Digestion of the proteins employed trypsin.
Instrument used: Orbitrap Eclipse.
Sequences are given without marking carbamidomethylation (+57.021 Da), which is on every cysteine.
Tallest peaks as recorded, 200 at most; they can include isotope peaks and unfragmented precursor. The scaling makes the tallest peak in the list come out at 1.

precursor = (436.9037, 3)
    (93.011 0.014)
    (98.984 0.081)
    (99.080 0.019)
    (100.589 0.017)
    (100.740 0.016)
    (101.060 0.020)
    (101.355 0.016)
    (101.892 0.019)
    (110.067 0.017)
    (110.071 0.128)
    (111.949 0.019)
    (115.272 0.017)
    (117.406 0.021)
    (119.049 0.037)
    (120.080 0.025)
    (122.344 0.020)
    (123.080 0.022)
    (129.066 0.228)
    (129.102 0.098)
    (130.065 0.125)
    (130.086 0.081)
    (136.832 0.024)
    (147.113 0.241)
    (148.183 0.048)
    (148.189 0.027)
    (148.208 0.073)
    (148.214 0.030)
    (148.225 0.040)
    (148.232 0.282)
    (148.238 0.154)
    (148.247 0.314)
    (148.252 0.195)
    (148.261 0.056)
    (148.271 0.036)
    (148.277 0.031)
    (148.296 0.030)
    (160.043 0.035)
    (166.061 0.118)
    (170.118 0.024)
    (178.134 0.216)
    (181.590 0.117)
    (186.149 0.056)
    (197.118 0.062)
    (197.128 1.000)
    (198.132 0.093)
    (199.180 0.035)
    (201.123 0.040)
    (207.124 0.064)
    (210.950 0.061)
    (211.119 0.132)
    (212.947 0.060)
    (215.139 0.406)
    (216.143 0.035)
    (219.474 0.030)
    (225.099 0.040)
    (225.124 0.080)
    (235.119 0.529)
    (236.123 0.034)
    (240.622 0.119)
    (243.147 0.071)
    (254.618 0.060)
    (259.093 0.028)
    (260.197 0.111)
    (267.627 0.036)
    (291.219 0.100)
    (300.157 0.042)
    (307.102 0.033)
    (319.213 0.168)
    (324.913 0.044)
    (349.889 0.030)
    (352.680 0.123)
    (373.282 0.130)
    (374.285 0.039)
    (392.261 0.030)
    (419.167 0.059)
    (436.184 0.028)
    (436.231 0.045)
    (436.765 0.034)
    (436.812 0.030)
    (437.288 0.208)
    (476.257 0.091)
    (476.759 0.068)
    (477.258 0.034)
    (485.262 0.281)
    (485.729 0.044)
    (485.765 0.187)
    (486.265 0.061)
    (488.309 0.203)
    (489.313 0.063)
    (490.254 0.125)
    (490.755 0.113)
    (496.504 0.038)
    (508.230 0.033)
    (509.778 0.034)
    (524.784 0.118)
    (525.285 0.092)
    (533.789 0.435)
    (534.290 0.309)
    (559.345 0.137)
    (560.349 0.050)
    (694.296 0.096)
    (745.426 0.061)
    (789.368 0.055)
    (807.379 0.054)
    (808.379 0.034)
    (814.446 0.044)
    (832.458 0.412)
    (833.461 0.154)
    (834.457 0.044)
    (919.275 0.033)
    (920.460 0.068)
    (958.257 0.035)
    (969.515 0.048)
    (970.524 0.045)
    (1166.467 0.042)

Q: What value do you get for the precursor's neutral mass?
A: Neutral mass = 3 × (m/z − 1.00728) = 1307.689 Da.

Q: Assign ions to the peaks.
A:
y1 +K 147.113
y2 +L 260.197
y3 +L 373.282
y4 +D 488.309
y5 +A 559.345
y6 +W 745.426
y7 +S 832.458
y8 +H 969.515
y8 2+ 485.262
y9 2+ +P 533.789
y1-H2O 129.102
y1-NH3 130.086
y7-H2O 814.446
y8-H2O 2+ 476.257
y9-H2O 2+ 524.784
b2-H2O 225.124
a2 215.139
ADL internal 300.157
PHSW internal 508.230
PHSWAD internal 694.296
imm. H 110.071
a2 13C 216.143
y3 13C 374.285
y8-H2O 2+ 13C 476.759
y8-H2O 2+ 13C2 477.258
y8 2+ 13C 485.765
y8 2+ 13C2 486.265
y4 13C 489.313
y9-H2O 2+ 13C 525.285
y9 2+ 13C 534.290
y5 13C 560.349
y7 13C 833.461
y7 13C2 834.457
y8 13C 970.524

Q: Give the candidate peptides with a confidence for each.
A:
1. EIPHSWADLLK (prob. 99%)

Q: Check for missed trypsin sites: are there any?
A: None.